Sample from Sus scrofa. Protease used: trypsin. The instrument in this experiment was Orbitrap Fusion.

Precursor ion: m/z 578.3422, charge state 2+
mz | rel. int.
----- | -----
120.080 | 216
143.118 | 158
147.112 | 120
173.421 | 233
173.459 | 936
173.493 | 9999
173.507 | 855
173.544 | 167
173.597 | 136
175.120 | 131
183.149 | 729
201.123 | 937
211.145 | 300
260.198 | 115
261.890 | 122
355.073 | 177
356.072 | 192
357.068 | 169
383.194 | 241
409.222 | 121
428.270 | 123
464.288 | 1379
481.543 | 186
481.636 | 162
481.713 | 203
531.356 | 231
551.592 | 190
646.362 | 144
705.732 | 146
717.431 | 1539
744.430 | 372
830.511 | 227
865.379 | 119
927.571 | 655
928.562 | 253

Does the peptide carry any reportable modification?
Nope.

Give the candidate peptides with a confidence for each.
DIPIWGTLIK
Confidence in the match: confident, 99%

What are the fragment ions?
y1	147.112
a2	201.123
y2	260.198
y8++	464.288
y5	531.356
y6	717.431
y7	830.511
y8	927.571

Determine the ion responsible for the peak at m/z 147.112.
The peak at m/z 147.112 is the ion y1, which here means the last residue (K), charge 1+.

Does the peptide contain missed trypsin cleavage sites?
None.

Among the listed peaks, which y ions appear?
y1, y2, y5, y6, y7 and y8.